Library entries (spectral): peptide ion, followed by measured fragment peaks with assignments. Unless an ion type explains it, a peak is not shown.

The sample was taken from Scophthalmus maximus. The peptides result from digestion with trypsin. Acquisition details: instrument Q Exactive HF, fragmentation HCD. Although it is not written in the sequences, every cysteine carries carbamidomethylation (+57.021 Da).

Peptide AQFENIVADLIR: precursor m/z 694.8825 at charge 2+
pic 1300.697 / 3 y11-NH3
pic 1189.659 / 99 y10
pic 1172.634 / 4 y10-NH3
pic 1042.589 / 47 y9
pic 1025.572 / 4 y9-NH3
pic 1024.582 / 3 y9-H2O
pic 913.547 / 60 y8
pic 896.514 / 3 y8-NH3
pic 799.505 / 25 y7
pic 703.339 / 7 b6
pic 686.422 / 100 y6
pic 650.360 / 7 y11-H2O++
pic 590.259 / 4 b5
pic 587.352 / 45 y5
pic 573.228 / 10 b5-NH3
pic 516.315 / 12 y4
pic 504.246 / 5 int. FENI
pic 459.191 / 2 b4-NH3
pic 405.177 / 3 int. QFE
pic 401.287 / 17 y3
pic 391.160 / 12 int. FEN
pic 347.172 / 16 b3
pic 288.204 / 5 y2
pic 277.119 / 13 int. FE
pic 249.124 / 6 int. FE-CO
pic 228.134 / 5 int. NI
pic 200.140 / 3 int. NI-CO
pic 200.103 / 84 b2
pic 183.076 / 36 b2-NH3
pic 175.119 / 14 y1
pic 172.108 / 6 a2
pic 120.081 / 23 immonium F
P(correct): 99%

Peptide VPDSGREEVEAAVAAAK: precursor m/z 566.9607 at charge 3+
pic 1241.585 / 3 b12 13C
pic 1240.581 / 2 b12
pic 870.399 / 5 b8
pic 829.485 / 2 y9
pic 800.402 / 61 y16++
pic 791.896 / 2 y16-NH3++
pic 751.877 / 58 y15++
pic 743.376 / 4 y15-NH3++
pic 730.412 / 9 y8
pic 694.362 / 33 y14++
pic 650.849 / 4 y13++
pic 620.793 / 8 b12++
pic 601.364 / 10 y7
pic 585.281 / 2 b11++
pic 561.283 / 2 precursor-NH3+++
pic 533.937 / 100 y16+++
pic 530.328 / 6 y6
pic 459.294 / 7 y5
pic 435.701 / 8 b8++
pic 360.224 / 9 y4
pic 289.186 / 6 y3
pic 218.151 / 10 y2
pic 213.087 / 10 int. PD
pic 197.129 / 7 b2
pic 185.092 / 5 int. PD-CO
pic 171.112 / 2 int. AV
pic 169.134 / 9 a2
pic 147.113 / 16 y1
pic 143.118 / 2 int. AV-CO
pic 130.086 / 7 y1-NH3
pic 129.102 / 16 y1-H2O
P(correct): 99%

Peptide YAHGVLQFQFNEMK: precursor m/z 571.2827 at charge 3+
pic 943.430 / 24 y7
pic 796.372 / 17 y6
pic 783.352 / 6 b13++
pic 779.344 / 22 y6-NH3
pic 769.394 / 33 b7
pic 668.309 / 42 y5
pic 641.342 / 24 b6
pic 528.255 / 27 b5
pic 527.247 / 6 y8-H2O++
pic 521.234 / 10 y4
pic 500.257 / 8 a5
pic 429.185 / 8 b4
pic 391.159 / 7 int. FNE
pic 385.199 / 6 b7++
pic 278.153 / 12 y2
pic 276.133 / 7 int. QF
pic 244.094 / 9 int. NE
pic 242.151 / 17 int. LQ
pic 147.113 / 29 y1
pic 136.076 / 90 immonium Y
pic 130.086 / 13 y1-NH3
pic 129.102 / 19 y1-H2O
pic 120.081 / 100 immonium F
pic 110.071 / 14 immonium H
P(correct): 99%

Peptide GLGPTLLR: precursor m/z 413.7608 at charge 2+
pic 656.408 / 100 y6
pic 639.385 / 4 y6-NH3
pic 638.404 / 4 y6-H2O
pic 599.388 / 22 y5
pic 502.336 / 20 y4
pic 404.756 / 21 precursor-H2O++
pic 401.286 / 11 y3
pic 328.707 / 8 y6++
pic 319.703 / 14 y6-H2O++
pic 300.198 / 34 y5++
pic 288.203 / 7 y2
pic 242.666 / 7 y4-H2O++
pic 228.133 / 7 b3
pic 175.119 / 31 y1
pic 171.113 / 25 b2
pic 158.093 / 5 y1-NH3
pic 155.081 / 9 int. GP
pic 143.118 / 82 a2
pic 127.086 / 13 int. GP-CO
P(correct): 99%

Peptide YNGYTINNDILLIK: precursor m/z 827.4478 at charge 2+
pic 1376.787 / 14 y12
pic 1319.760 / 6 y11
pic 1156.695 / 68 y10
pic 1055.648 / 50 y9
pic 942.563 / 80 y8
pic 925.528 / 6 y8-NH3
pic 818.928 / 7 precursor-NH3++
pic 714.478 / 7 y6
pic 599.450 / 13 y5
pic 582.219 / 12 b5-NH3
pic 486.366 / 25 y4
pic 457.205 / 6 int. INND
pic 373.281 / 22 y3
pic 322.143 / 11 int. GYT
pic 304.130 / 8 int. GYT-H2O
pic 265.118 / 5 int. YT
pic 260.197 / 23 y2
pic 247.109 / 5 int. YT-H2O
pic 221.093 / 6 int. GY
pic 215.139 / 6 int. TI
pic 193.097 / 19 int. GY-CO
pic 187.144 / 8 int. TI-CO
pic 147.113 / 40 y1
pic 136.076 / 100 immonium Y
pic 130.086 / 16 y1-NH3
pic 129.102 / 16 y1-H2O
P(correct): 99%